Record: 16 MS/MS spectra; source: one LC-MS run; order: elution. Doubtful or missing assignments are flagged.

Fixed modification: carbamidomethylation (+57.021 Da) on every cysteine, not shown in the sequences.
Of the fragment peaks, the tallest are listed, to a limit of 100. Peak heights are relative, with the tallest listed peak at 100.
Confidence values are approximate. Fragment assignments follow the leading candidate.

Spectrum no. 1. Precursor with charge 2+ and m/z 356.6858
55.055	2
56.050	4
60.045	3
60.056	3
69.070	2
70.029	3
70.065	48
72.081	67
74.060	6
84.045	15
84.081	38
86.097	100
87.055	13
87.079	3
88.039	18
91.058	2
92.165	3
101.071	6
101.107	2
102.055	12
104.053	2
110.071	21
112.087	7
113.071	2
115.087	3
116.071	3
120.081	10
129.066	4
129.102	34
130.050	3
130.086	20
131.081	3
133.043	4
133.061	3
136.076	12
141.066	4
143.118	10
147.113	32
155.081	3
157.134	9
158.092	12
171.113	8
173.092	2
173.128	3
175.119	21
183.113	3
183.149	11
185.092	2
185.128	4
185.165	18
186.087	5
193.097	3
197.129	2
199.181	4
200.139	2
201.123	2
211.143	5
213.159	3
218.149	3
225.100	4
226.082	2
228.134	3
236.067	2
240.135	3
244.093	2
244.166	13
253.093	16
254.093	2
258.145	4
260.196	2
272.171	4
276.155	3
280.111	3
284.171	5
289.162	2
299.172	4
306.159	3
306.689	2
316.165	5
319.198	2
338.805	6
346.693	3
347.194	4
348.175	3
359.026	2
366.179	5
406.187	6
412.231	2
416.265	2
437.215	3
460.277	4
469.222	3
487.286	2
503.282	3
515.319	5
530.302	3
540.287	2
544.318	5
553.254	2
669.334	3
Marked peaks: none made
Putative IDs: none found

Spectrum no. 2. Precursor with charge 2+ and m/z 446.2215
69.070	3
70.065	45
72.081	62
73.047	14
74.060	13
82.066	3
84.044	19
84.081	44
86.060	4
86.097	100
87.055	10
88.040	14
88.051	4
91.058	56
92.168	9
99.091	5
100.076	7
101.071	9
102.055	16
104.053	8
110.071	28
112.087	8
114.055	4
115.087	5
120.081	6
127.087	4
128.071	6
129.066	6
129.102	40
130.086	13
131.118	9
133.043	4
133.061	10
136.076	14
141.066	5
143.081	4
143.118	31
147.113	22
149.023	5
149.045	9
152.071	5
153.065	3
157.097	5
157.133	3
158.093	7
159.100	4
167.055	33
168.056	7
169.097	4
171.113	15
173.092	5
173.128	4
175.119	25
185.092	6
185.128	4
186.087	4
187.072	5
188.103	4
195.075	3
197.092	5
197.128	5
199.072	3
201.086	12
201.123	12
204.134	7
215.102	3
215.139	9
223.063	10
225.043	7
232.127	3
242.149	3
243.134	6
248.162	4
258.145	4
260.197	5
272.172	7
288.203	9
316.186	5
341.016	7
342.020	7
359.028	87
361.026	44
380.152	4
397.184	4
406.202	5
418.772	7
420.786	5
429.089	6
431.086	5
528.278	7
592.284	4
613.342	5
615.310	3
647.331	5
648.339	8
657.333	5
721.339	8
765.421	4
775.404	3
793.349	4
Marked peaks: 72.08 = Imm-V, 84.04 = Imm-E-H2O, 101.07 = Imm-Q, 102.06 = Imm-E, 104.05 = Imm-M, 112.09 = Imm-R-NH3, 143.12 = a2, 158.09 = y1-NH3, 171.11 = b2, 175.12 = y1, 592.28 = y5, 657.33 = y6-CH4SO, 721.34 = y6
Putative IDs:
- AVEM[+15.9949]AAQR (0.80)

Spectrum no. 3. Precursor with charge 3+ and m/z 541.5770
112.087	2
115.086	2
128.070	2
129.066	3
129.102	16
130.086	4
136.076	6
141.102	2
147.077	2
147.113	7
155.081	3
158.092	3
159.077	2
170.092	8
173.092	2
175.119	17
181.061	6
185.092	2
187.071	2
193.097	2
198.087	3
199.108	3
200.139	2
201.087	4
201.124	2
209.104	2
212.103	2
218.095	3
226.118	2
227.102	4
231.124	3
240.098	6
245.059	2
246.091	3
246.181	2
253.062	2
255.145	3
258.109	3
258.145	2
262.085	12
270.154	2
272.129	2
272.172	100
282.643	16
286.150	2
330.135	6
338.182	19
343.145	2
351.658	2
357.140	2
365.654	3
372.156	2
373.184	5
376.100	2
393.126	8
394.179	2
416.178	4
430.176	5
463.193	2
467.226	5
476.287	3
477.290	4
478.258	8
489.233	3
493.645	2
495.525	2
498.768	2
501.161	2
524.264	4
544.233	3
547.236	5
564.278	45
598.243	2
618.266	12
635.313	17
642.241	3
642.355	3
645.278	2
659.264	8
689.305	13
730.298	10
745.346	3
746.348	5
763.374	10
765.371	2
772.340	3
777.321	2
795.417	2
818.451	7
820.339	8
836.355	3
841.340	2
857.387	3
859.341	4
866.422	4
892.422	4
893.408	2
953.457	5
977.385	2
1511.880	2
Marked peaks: none made
Putative IDs: no peptide assigned

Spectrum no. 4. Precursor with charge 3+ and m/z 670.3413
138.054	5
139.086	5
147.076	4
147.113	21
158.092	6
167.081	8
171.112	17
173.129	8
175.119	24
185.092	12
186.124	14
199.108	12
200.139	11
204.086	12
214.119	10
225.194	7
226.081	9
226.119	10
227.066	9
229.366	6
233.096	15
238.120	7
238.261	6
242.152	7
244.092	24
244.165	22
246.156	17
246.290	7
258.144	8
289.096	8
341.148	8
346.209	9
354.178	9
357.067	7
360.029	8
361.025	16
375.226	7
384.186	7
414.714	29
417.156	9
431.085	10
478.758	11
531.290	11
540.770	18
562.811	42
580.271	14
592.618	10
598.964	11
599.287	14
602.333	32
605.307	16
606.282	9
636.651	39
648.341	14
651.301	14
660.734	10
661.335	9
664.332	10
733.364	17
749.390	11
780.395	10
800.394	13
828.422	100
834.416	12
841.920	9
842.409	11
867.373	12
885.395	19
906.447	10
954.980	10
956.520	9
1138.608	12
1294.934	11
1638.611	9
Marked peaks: 158.09 = y1-NH3, 171.11 = a2, 175.12 = y1, 199.11 = b2, 246.16 = y2, 341.15 = int PQD, 414.71 = y7++, 478.76 = y8++, 562.81 = y10++, 602.33 = y5, 636.65 = y17+++, 664.33 = prec-H2O+++, 828.42 = y7, 841.92 = y15++, 867.37 = b8-H2O, 885.40 = b8, 956.52 = y8
Putative IDs:
- TPQDAEKDPAKPEQVEAR (0.90)
Likely interfering peptide: EMDQTMAANAQK (2+), giving 147.11 = y1, 346.21 = y3, 531.29 = y5, 733.36 = y7, 834.42 = y8

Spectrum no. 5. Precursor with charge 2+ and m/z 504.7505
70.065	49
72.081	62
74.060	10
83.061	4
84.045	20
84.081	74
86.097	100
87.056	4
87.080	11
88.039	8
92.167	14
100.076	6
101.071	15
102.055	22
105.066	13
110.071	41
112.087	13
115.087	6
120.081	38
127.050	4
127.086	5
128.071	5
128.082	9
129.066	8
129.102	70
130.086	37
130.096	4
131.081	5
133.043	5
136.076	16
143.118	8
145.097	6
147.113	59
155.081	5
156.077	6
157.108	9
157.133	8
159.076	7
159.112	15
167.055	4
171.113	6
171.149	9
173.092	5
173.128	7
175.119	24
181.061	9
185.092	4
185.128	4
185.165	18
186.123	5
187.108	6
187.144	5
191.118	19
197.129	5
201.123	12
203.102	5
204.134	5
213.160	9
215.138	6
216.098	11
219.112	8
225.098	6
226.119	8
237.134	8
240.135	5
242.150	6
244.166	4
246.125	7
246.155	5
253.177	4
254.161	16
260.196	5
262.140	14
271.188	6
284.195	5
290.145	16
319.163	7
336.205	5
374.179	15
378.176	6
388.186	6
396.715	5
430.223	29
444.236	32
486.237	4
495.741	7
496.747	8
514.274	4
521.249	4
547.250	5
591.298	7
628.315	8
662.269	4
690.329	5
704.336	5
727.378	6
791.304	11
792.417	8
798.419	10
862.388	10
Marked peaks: none made
Putative IDs: no confident match

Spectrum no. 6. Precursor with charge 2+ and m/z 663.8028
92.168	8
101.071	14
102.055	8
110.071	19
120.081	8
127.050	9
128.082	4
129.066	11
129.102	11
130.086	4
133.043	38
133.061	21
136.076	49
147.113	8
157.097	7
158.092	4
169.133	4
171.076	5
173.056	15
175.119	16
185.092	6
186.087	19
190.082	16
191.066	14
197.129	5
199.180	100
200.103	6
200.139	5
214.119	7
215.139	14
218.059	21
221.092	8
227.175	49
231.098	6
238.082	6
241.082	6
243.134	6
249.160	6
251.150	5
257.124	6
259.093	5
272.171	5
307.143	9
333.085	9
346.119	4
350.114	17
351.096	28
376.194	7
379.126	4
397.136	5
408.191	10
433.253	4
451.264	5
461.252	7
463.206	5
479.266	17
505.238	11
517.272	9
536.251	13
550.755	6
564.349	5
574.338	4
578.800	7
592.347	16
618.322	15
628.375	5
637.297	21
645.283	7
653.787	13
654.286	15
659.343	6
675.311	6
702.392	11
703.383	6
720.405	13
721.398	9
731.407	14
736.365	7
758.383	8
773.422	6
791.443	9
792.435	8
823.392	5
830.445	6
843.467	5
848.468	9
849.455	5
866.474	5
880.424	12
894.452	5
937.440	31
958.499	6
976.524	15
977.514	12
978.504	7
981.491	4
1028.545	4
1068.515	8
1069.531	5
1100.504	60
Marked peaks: 102.06 = a1, 136.08 = Imm-Y, 158.09 = y1-NH3, 175.12 = y1, 231.10 = a2, 241.08 = b2-H2O, 259.09 = b2, 346.12 = b3, 376.19 = y3, 505.24 = y4, 618.32 = y5, 731.41 = y6, 894.45 = y7, 981.49 = y8, 1068.52 = y9
Putative IDs:
- EESSYLLESNR (0.90)

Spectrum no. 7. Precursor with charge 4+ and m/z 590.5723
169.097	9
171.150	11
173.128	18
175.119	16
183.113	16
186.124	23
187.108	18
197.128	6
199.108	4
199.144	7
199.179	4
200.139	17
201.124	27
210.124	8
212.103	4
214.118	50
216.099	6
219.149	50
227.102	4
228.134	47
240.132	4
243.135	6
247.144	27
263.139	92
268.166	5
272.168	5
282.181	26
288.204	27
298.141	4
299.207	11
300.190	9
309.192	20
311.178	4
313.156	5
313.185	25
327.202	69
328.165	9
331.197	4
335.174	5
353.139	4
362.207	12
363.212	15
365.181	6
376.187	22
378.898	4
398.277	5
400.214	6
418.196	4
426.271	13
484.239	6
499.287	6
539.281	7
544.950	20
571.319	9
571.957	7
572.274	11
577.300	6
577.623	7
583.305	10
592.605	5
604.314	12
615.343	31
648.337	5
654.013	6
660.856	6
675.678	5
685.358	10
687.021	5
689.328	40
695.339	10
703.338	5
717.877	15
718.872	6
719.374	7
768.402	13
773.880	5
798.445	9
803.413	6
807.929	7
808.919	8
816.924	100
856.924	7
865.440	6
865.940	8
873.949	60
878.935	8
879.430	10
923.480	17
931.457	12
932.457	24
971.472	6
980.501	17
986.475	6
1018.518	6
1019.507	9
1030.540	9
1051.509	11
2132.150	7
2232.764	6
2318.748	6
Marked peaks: none made
Putative IDs: no peptide assigned

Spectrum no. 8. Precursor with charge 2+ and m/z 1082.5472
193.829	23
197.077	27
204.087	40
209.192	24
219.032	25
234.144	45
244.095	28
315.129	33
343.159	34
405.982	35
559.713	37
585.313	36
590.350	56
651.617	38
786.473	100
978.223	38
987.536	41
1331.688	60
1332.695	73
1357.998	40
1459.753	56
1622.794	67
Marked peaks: 234.14 = y2, 315.13 = b3, 343.16 = int DAGV, 590.35 = y6, 786.47 = y8, 987.54 = y10, 1331.69 = y13, 1332.70 = y13 M+1, 1459.75 = y14, 1622.79 = y15
Putative IDs:
- AQDAGVYQCLASNPVGTVVSK (0.90)

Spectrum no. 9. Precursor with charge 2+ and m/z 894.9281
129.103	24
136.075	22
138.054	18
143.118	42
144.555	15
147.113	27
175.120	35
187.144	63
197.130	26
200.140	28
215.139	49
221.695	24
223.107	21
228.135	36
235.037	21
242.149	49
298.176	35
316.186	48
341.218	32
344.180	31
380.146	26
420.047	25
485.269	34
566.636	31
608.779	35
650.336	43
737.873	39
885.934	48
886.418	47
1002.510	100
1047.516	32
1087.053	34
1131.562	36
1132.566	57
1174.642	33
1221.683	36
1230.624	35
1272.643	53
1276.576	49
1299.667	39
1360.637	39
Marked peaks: none made
Putative IDs: none found

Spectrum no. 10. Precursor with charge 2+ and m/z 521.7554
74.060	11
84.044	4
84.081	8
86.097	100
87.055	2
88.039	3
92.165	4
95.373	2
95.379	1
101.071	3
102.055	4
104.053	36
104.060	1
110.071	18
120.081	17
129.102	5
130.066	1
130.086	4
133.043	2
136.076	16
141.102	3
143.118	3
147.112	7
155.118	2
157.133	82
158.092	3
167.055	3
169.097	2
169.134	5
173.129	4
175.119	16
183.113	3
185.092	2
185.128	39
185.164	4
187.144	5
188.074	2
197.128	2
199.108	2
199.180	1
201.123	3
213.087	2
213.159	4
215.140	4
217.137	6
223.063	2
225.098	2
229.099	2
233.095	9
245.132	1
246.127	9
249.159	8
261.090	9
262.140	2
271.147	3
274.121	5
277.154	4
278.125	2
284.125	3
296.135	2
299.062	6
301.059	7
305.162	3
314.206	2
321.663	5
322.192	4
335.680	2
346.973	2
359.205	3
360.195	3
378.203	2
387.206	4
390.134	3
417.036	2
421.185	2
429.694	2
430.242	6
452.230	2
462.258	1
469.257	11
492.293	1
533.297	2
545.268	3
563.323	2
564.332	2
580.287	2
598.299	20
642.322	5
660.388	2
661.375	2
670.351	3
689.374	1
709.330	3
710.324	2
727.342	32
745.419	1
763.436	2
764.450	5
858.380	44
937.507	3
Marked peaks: 84.04 = Imm-E-H2O, 86.10 = Imm-L/I, 102.06 = Imm-E, 104.05 = Imm-M, 120.08 = Imm-F, 157.13 = a2, 158.09 = y1-NH3, 175.12 = y1, 185.13 = b2, 217.14 = int LM-CO, 233.10 = int ME-CO, 245.13 = int LM, 261.09 = int ME, 305.16 = y2-NH3, 390.13 = int MEE, 421.19 = y6-NH3++, 429.69 = y6++, 452.23 = y3-NH3, 469.26 = y3, 580.29 = y4-H2O, 598.30 = y4, 709.33 = y5-H2O, 727.34 = y5, 858.38 = y6
Putative IDs:
- ALMEEFFR (0.99)

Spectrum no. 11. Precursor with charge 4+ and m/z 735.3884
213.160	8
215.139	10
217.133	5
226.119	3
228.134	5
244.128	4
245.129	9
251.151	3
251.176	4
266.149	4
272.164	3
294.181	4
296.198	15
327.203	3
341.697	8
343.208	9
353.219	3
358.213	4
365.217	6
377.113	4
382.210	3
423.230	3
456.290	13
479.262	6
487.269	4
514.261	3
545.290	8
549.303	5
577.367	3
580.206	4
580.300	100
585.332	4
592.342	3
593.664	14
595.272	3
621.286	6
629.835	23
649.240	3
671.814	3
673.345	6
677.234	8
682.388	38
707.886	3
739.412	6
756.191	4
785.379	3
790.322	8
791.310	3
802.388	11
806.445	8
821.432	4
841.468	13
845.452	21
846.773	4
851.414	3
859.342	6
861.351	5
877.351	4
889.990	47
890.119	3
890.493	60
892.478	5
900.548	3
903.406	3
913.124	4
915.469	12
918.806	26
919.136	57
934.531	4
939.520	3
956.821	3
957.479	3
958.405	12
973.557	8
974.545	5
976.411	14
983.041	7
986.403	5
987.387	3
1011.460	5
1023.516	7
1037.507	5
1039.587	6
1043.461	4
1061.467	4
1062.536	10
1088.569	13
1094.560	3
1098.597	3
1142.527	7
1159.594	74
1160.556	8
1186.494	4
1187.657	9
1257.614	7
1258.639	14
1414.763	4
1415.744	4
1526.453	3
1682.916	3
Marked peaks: 266.15 = int PPA, 272.16 = b3, 294.18 = int VPP, 327.20 = int VNL, 341.70 = y6++, 343.21 = y3, 365.22 = int VPPA, 377.11 = int SEC, 382.21 = int PAVN, 423.23 = y7++, 456.29 = y4, 479.26 = int PPAVN, 487.27 = y8++, 585.33 = y5, 592.34 = int PPAVNL, 593.66 = y16+++, 682.39 = y6, 707.89 = y12++, 841.47 = y15++, 845.45 = y7, 846.77 = y22+++, 861.35 = b7, 889.99 = y16++, 890.49 = y16++ M+1, 918.81 = y24+++, 919.14 = y24+++ M+1, 939.52 = y17++, 973.56 = y8, 974.55 = y18-NH3++, 983.04 = y18++, 1039.59 = y19++, 1043.46 = b9-H2O, 1061.47 = b9, 1088.57 = y9, 1142.53 = b10-H2O, 1160.56 = b10, 1187.66 = y10, 1257.61 = b11, 1414.76 = y12
Putative IDs:
- ALSECYHLSVPPAVNLVDKYPELPAR (0.99)

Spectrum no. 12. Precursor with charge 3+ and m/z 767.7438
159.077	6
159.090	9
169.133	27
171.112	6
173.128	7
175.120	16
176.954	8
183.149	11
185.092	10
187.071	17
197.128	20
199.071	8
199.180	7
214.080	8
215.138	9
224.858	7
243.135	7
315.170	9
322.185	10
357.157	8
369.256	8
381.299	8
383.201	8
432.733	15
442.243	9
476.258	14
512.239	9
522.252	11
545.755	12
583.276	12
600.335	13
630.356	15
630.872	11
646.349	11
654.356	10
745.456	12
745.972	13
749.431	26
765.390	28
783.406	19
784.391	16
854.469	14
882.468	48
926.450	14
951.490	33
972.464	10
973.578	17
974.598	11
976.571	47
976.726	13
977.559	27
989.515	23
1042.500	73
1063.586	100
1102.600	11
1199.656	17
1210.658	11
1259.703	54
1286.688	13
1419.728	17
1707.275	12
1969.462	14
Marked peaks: 169.13 = int PV-CO, 171.11 = int GL, 175.12 = y1, 197.13 = int PV, 215.14 = int EL-CO, 243.14 = int EL, 322.19 = y2, 357.16 = int VCP, 383.20 = b7-H2O++, 432.73 = b8-H2O++, 583.28 = b5, 630.36 = y12++, 749.43 = y6, 765.39 = b7-H2O, 783.41 = b7, 854.47 = a8, 882.47 = b8, 976.57 = y9, 1042.50 = b9, 1063.59 = y10, 1259.70 = y12, 1419.73 = y13
Putative IDs:
- ARPEELSVCPVSGGLSNLLFR (0.90)
Likely interfering peptide: GEVPCTVTTASPLDDAVLSELK (3+), giving 187.07 = b2, 989.52 = y9, 1102.60 = y10, 1199.66 = y11, 1286.69 = y12

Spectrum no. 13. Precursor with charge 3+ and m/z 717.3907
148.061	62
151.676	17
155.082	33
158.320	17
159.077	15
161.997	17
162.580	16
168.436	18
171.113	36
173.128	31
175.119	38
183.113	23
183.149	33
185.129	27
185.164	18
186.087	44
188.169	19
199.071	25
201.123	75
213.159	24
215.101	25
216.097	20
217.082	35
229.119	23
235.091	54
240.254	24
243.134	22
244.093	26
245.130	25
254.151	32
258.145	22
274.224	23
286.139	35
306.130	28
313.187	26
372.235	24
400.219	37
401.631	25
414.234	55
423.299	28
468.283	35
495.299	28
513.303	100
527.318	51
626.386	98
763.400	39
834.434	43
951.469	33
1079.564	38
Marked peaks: 148.06 = y1, 173.13 = a2, 183.11 = b2-H2O, 201.12 = b2, 217.08 = y2-H2O, 235.09 = y2, 258.15 = b3, 306.13 = y3, 313.19 = int GAAL, 400.22 = b5, 513.30 = b6, 626.39 = b7
Putative IDs:
- VTGAALIPPPGETALASLGQASE (0.90)

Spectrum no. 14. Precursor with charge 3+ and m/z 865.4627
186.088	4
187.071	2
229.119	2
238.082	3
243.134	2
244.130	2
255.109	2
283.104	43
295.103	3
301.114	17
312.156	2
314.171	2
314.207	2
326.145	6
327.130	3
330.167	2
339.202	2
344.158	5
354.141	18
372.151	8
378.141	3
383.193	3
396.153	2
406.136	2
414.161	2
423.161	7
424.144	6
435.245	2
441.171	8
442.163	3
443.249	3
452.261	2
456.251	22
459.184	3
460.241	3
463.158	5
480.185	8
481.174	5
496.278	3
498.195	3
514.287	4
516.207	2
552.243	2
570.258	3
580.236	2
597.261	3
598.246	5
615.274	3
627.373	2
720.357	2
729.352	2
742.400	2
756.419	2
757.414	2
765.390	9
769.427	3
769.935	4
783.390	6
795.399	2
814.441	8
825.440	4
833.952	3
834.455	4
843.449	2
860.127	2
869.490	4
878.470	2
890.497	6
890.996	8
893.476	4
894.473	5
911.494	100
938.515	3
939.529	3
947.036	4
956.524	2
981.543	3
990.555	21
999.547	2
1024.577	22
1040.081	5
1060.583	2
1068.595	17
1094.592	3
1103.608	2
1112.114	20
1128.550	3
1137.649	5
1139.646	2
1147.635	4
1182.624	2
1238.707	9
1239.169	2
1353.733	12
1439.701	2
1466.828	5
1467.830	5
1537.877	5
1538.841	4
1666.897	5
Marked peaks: 186.09 = int NA, 187.07 = b2, 229.12 = int LD, 243.13 = int LE, 244.13 = y2-H2O, 283.10 = b3-H2O, 301.11 = b3, 312.16 = int LDT-H2O, 314.17 = int LEA, 314.21 = int SLL, 330.17 = int LDT, 344.16 = a4, 354.14 = b4-H2O, 372.15 = b4, 441.17 = b5-H2O, 442.16 = b5-NH3, 443.25 = int SLLE, 452.26 = int PPTR, 456.25 = y8++, 459.18 = b5, 460.24 = y4, 498.20 = b6-H2O, 516.21 = b6, 597.26 = b7-H2O, 598.25 = b7-NH3, 615.27 = b7, 769.43 = y14++, 769.94 = y14++ M+1, 814.44 = y7, 825.44 = y15-NH3++, 833.95 = y15++, 834.46 = y15++ M+1, 890.50 = y16++, 891.00 = y16++ M+1, 893.48 = y8-H2O, 894.47 = y8-NH3, 911.49 = y8, 938.52 = y17-NH3++, 947.04 = y17++, 981.54 = y18-H2O++, 990.56 = y18++, 1024.58 = y9, 1040.08 = y19++, 1068.60 = y20++, 1103.61 = y21-NH3++, 1112.11 = y21++, 1128.55 = b12, 1137.65 = y10, 1147.64 = y22++, 1238.71 = y11, 1353.73 = y12, 1439.70 = b15-H2O, 1466.83 = y13, 1467.83 = y13 M+1, 1537.88 = y14, 1666.90 = y15
Putative IDs:
- EGNASGVSLLEALDTILPPTRPTDK (0.90)

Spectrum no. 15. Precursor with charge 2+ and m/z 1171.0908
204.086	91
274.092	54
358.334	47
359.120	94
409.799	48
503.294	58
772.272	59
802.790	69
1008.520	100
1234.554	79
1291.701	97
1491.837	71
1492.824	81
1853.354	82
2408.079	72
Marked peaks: 359.12 = b3, 503.29 = y5, 1008.52 = y10, 1291.70 = y13
Putative IDs:
- DQDLNTYSLLAVFAATDGGITR (0.60)

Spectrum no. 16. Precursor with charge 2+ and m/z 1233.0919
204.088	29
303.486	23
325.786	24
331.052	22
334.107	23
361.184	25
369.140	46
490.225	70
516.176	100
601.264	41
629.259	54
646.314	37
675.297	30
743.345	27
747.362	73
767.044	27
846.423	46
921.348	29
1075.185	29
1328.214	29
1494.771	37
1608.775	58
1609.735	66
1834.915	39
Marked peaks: none made
Putative IDs: unknown
Several fragments fit a peptide of similar m/z: QAADMILLDDNFASIVTGVEEGR (2+), giving 361.18 = y3, 490.23 = y4, 646.31 = y6, 747.36 = y7, 1834.92 = y17

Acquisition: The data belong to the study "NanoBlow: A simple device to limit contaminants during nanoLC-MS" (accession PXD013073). Species of origin: Mus musculus. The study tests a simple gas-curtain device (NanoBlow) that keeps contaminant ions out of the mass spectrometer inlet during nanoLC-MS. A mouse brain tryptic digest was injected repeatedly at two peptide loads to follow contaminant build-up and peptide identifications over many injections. Experimental condition: material: brain tryptic digest; dose: 100 ng peptide injected. The proteins were cleaved with trypsin. The instrument in this experiment was Q Exactive; ions were fragmented by HCD.